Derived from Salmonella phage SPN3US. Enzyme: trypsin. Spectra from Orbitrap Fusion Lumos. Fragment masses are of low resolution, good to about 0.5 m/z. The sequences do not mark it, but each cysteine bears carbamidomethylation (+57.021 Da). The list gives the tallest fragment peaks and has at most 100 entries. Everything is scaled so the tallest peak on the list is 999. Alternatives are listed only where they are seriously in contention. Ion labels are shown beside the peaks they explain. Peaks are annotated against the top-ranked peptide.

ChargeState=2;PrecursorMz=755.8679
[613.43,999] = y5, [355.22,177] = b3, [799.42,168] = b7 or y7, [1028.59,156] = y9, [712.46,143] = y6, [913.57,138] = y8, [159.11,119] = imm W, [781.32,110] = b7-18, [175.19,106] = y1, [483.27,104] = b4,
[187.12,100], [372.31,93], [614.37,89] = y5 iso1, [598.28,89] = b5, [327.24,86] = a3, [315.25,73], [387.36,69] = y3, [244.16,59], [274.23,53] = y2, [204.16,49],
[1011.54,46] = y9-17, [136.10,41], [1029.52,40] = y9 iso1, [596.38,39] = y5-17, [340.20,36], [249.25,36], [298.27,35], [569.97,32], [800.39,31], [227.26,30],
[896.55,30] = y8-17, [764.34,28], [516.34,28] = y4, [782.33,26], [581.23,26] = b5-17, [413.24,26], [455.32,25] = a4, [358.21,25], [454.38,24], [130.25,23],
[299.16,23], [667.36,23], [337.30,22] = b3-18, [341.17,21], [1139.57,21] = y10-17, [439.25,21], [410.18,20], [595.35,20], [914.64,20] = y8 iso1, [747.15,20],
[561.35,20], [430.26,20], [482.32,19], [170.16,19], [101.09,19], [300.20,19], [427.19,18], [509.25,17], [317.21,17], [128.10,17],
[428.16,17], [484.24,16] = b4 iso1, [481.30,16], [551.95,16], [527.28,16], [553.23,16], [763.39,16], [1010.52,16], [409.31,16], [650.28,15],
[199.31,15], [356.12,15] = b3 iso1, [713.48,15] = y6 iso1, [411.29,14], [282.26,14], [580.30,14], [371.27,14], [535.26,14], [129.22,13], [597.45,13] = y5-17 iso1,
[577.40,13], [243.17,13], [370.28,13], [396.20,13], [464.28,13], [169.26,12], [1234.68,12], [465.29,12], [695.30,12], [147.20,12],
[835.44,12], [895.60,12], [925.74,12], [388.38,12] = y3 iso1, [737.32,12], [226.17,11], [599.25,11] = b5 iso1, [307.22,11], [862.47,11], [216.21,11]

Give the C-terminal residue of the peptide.
R, that is, arginine.

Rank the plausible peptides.
1. [-17.0265]-QGWQDNSVPELVR [0.99]

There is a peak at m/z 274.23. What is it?
The peak at m/z 274.23 is assigned to y2, which represents the last 2 residues (VR), charge 1+.

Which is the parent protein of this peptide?
Putative tail sheath protein (SPN3US_0256, G5DEZ9), residues 15 to 27.

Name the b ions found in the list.
b3, b4 and b5.